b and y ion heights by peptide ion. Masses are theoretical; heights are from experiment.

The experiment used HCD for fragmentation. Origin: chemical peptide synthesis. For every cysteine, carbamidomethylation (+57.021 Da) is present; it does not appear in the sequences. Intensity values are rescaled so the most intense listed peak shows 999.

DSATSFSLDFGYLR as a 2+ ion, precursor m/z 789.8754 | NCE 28
> 175.119[310] = y1
> 203.066[100] = b2
> 274.103[200] = b3
> 288.203[130] = y2
> 375.151[200] = b4
> 451.266[80] = y3
> 462.183[50] = b5
> 508.288[240] = y4
> 559.287[30] = y9++
> 609.251[60] = b6
> 653.327[30] = y11++
> 655.356[440] = y5
> 696.284[30] = b7
> 770.383[509] = y6
> 883.467[370] = y7
> 970.499[999] = y8
> 1117.568[599] = y9
> 1204.600[639] = y10
> 1305.647[220] = y11

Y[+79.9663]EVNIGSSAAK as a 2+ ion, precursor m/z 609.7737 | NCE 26
> 147.113[50] = y1
> 218.150[60] = y2
> 289.187[30] = y3
> 373.080[839] = b2
> 376.219[60] = y4
> 423.738[40] = y9++
> 463.251[70] = y5
> 472.148[190] = b3
> 520.273[999] = y6
> 586.191[180] = b4
> 633.357[330] = y7
> 699.275[240] = b5
> 747.400[769] = y8
> 756.296[10] = b6
> 846.468[490] = y9
> 975.511[40] = y10

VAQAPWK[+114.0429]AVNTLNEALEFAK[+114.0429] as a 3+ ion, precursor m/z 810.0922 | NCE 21
> 171.113[110] = b2
> 261.156[440] = y1
> 299.171[310] = b3
> 332.193[260] = y2
> 370.208[410] = b4
> 479.261[230] = y3
> 483.761[60] = b8++
> 533.296[70] = b9++
> 608.304[130] = y4
> 640.841[110] = b11++
> 653.341[50] = b6
> 721.388[90] = y5
> 767.399[120] = y13++
> 792.425[110] = y6
> 818.926[100] = b14++
> 854.444[80] = b15++
> 921.468[110] = y7
> 966.516[80] = b8
> 975.508[130] = b17++
> 1030.034[999] = y16++
> 1035.510[400] = y8
> 1049.042[70] = b18++
> 1065.553[320] = y17++
> 1084.560[140] = b19++
> 1129.582[120] = y18++
> 1148.595[100] = y9
> 1363.685[80] = y11

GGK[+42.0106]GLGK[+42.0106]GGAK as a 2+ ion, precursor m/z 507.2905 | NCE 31
> 115.050[40] = b2
> 147.113[50] = y1
> 218.150[30] = y2
> 228.134[110] = b5++
> 275.171[60] = y3
> 285.156[569] = b3
> 332.193[240] = y4
> 342.177[180] = b4
> 450.269[310] = y9++
> 455.261[70] = b5
> 478.780[20] = y10++
> 502.298[80] = y5
> 512.283[20] = b6
> 559.320[629] = y6
> 672.404[210] = y7
> 682.388[10] = b7
> 729.425[999] = y8
> 899.531[20] = y9

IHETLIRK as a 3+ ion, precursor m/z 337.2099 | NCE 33
> 147.113[143] = y1
> 208.653[48] = y3++
> 251.150[523] = b2
> 265.195[71] = y4++
> 303.214[595] = y2
> 315.719[48] = y5++
> 380.193[285] = b3
> 416.298[999] = y3
> 448.769[238] = y7++
> 481.241[190] = b4
> 529.382[285] = y4
> 594.325[24] = b5
> 630.430[428] = y5
> 759.472[357] = y6

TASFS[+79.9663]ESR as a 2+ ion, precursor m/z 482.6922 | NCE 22
> 173.092[679] = b2
> 175.119[40] = y1
> 260.124[140] = b3
> 353.134[10] = y5++
> 396.650[100] = y6++
> 407.193[20] = b4
> 432.168[30] = y7++
> 558.192[250] = y4
> 705.260[200] = y5
> 792.292[999] = y6
> 863.329[40] = y7

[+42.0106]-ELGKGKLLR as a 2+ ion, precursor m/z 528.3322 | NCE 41
> 175.119[360] = y1
> 285.145[90] = b2
> 288.203[80] = y2
> 293.705[10] = y5++
> 342.166[10] = b3
> 357.753[120] = y6++
> 386.264[260] = y7++
> 401.287[150] = y3
> 442.806[150] = y8++
> 527.282[10] = b5
> 529.382[120] = y4
> 586.404[999] = y5
> 714.498[150] = y6
> 771.520[609] = y7
> 884.604[130] = y8

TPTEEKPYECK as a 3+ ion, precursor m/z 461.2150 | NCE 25
> 199.108[268] = b2
> 307.143[122] = y2
> 348.655[292] = y5++
> 412.702[24] = y6++
> 429.198[49] = b4
> 436.186[49] = y3
> 477.223[122] = y7++
> 541.745[146] = y8++
> 558.241[49] = b5
> 592.269[999] = y9++
> 599.249[49] = y4
> 640.795[463] = y10++
> 696.302[219] = y5
> 953.440[24] = y7

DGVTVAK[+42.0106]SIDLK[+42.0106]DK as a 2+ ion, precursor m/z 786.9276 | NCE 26
> 147.113[30] = y1
> 173.056[30] = b2
> 262.140[100] = y2
> 272.124[170] = b3
> 373.172[210] = b4
> 432.245[120] = y3
> 472.240[80] = b5
> 515.793[30] = y8++
> 543.277[80] = b6
> 545.329[120] = y4
> 551.311[110] = y9++
> 600.845[50] = y10++
> 651.369[140] = y11++
> 660.356[190] = y5
> 700.903[10] = y12++
> 713.383[80] = b7
> 773.440[170] = y6
> 800.415[30] = b8
> 860.472[689] = y7
> 1028.526[20] = b10
> 1030.578[500] = y8
> 1101.615[999] = y9
> 1141.610[10] = b11
> 1200.683[270] = y10
> 1301.731[220] = y11

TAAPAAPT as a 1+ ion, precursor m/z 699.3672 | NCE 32
> 173.092[110] = b2
> 217.118[999] = y2
> 244.129[180] = b3
> 288.155[310] = y3
> 341.182[370] = b4
> 412.219[500] = b5
> 456.245[450] = y5
> 483.256[440] = b6
> 527.282[100] = y6

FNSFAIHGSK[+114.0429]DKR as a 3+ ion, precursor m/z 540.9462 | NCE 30
> 175.119[70] = y1
> 262.119[200] = b2
> 303.214[300] = y2
> 349.151[40] = b3
> 402.720[20] = y6++
> 471.249[250] = y7++
> 527.791[130] = y8++
> 563.310[320] = y9++
> 636.844[270] = y10++
> 680.360[999] = y11++
> 737.381[480] = y12++
> 747.411[40] = y5
> 804.432[200] = y6
> 941.491[180] = y7
> 1054.575[30] = y8
> 1125.612[20] = y9